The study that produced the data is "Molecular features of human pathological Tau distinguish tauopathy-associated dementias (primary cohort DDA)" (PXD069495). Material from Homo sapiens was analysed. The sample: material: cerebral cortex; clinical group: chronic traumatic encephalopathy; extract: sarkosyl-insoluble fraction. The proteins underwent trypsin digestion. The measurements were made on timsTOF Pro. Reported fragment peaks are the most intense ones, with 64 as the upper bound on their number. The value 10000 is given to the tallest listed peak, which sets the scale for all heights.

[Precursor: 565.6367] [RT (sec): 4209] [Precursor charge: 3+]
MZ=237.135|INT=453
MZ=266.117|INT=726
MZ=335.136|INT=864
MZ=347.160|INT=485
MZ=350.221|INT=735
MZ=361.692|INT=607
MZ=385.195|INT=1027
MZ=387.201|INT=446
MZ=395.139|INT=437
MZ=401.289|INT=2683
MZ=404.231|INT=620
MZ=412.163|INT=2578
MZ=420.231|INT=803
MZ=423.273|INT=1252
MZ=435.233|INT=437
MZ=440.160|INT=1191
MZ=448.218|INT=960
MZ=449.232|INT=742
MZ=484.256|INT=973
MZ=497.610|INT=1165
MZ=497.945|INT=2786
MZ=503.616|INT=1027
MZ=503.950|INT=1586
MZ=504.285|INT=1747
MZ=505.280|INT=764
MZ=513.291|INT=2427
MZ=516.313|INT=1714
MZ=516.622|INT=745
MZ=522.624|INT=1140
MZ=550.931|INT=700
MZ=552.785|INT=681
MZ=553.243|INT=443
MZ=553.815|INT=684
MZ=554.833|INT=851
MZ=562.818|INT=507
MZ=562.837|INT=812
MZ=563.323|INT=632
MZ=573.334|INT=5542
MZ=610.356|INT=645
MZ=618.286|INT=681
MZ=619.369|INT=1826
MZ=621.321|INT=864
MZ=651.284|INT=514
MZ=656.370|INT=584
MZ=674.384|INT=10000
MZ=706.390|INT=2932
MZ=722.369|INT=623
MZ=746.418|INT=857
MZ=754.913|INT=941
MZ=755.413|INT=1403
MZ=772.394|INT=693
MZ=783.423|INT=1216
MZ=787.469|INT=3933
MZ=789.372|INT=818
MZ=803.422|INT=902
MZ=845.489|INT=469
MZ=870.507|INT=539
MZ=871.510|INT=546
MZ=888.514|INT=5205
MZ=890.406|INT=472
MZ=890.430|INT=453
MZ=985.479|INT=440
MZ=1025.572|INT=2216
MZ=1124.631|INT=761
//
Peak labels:
y3	401.289
y4	516.313
y5	573.334
y6	674.384
y7	787.469
y8	888.514
y9	1025.572
y9^2	513.291
y10	1124.631
y10^2	562.818
y11^2	619.369
y12^2	706.390
y13^2	754.913
y13^3	503.616
y14^2	783.423
y6-H2O	656.370
y8-H2O	870.507
y9-H2O^2	504.285
y10-H2O^2	553.815
y11-H2O^2	610.356
b3-H2O	266.117
b4-H2O	440.160
b5-H2O	553.243
b7-H2O	789.372
b8-H2O	890.430
b10-H2O^2	552.785
int VH	237.135
int LVH	350.221
int PC(pam)LV	484.256
int PC(pam)LVH	621.321
int PC(pam)LVHT	722.369
y13^3 M+1	503.950
y10^2 M+1	563.323
y13^2 M+1	755.413
y8-H2O M+1	871.510
Candidate: EGPC(pam)LVHTITGDLLR, probability 99%
PTMs: propionamide on C4
Calculated monoisotopic mass: 1693.8821 Da
Error: +3.6 ppm
Share of listed intensity explained: 70%
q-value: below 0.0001
Species: Homo sapiens
Precursor neutral mass: 1693.888 Da